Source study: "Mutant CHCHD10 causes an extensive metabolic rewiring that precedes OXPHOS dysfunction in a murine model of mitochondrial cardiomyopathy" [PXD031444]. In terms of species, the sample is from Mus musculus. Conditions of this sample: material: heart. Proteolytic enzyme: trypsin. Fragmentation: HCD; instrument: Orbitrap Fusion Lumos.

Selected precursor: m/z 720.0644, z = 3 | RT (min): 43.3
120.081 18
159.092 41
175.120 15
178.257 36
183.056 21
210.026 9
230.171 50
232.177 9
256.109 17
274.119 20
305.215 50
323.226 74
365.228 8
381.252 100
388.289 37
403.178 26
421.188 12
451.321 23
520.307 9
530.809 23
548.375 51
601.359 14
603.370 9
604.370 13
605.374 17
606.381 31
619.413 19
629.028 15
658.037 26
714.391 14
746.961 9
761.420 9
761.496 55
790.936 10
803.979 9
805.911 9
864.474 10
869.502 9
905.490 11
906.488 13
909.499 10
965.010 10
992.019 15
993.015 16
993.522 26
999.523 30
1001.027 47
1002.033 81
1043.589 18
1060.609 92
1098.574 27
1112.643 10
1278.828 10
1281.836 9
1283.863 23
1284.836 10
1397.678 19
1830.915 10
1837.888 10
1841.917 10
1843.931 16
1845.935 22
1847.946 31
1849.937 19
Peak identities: y1 = 451.321, y2 = 548.375, y4 = 761.496, y4++ = 381.252, y7 = 1060.609, y7++ = 530.809, y8++ = 746.961, y9++ = 803.979, y10++ = 869.502, y11+++ = 629.028, y12+++ = 658.037, b2 = 274.119, b3 = 421.188, b6 = 1098.574, b9 = 1397.678, b11++ = 805.911, y7-NH3 = 1043.589, b2-H2O = 256.109, b3-H2O = 403.178, p-NH3+++ = 714.391, immonium F = 120.081, immonium W = 159.092, intact tag = 305.215
Assignment: WSFMNK(tmtpro)PSDGRPK(tmtpro)
How sure: 99%
Close rivals: none
Molecular formula: C85[13C]14H154N22[15N]4O25S | Precursor mass error: +2.9 ppm | Backbone bonds with an ion: 9 of 12 | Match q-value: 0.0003 | Source protein: NADH dehydrogenase [ubiquinone] flavoprotein 1, mitochondrial (Ndufv1, Q91YT0) | Residues: 99-111 | Species: Mus musculus | Precursor neutral mass: 2157.171 Da | Stretches of unproven order: P7-D9, G10-R11